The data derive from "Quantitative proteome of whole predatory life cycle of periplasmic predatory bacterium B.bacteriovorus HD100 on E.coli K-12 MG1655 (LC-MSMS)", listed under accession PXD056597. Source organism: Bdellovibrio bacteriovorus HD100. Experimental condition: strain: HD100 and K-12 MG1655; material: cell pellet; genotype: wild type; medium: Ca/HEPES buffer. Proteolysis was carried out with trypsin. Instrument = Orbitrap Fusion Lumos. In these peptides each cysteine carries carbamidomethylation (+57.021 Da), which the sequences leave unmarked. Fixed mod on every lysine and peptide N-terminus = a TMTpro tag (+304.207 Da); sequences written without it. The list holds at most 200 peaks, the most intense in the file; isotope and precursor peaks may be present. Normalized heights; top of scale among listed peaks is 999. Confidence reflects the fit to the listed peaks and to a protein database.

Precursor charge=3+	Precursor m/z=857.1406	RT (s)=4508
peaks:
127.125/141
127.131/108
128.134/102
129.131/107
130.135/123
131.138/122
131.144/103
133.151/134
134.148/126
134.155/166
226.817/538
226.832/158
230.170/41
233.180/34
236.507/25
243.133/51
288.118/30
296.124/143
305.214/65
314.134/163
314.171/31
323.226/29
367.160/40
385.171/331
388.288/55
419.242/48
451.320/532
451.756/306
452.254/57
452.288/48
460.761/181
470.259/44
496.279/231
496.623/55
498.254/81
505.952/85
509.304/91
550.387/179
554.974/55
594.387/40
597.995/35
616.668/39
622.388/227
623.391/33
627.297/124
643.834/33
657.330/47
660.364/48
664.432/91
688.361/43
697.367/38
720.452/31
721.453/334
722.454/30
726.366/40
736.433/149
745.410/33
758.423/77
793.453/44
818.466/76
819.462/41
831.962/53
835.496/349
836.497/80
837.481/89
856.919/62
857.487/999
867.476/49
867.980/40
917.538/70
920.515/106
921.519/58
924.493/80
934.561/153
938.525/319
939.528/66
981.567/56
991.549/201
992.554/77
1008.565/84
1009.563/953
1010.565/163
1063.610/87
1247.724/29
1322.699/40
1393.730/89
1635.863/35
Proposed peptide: FGINTTAPSEALEVNGNVK
ID confidence: 99%
Other possibilities: none
Modifications: only the fixed ones
Molecular formula: C101[13C]14H187N25[15N]4O36
Mass error: -1.7 ppm
Backbone bonds with an ion: 16 of 18
Protein match: Cell wall surface anchor family protein (Bd2582, Q6MK32)
Protein's organism: Bdellovibrio bacteriovorus
Observed mass: 2568.400 Da
Explained peaks:
1009.563  b7
451.320  y1
835.496  y5
721.453  y4
385.171  int(APSE)
938.525  b6
622.388  b3
991.549  b7-H2O
550.387  y2
134.155  tag reporter
1010.565  b7 M+1
314.134  int(PSE)
934.561  y6
736.433  b4
296.124  int(PSE-H2O)
127.125  tag reporter
133.151  tag reporter
134.148  tag reporter
627.297  int(PSEALE)
130.135  tag reporter
131.138  tag reporter
127.131  tag reporter
129.131  tag reporter
920.515  b6-H2O
131.144  tag reporter
128.134  tag reporter
664.432  y3
509.304  b2
837.481  b5
1393.730  b11
1063.610  y7
498.254  int(PSEAL)
836.497  y5 M+1
992.554  b7-H2O M+1
818.466  y5-NH3
917.538  y6-NH3
939.528  b6 M+1
305.214  intact tag
921.519  b6-H2O M+1
981.567  a7
243.133  int(LE)
452.288  b1
819.462  y5-NH3 M+1
594.387  a3
1322.699  b10
1635.863  b13
623.391  b3 M+1
314.171  int(EAL)
288.118  int(SEA)
722.454  y4 M+1
1247.724  y9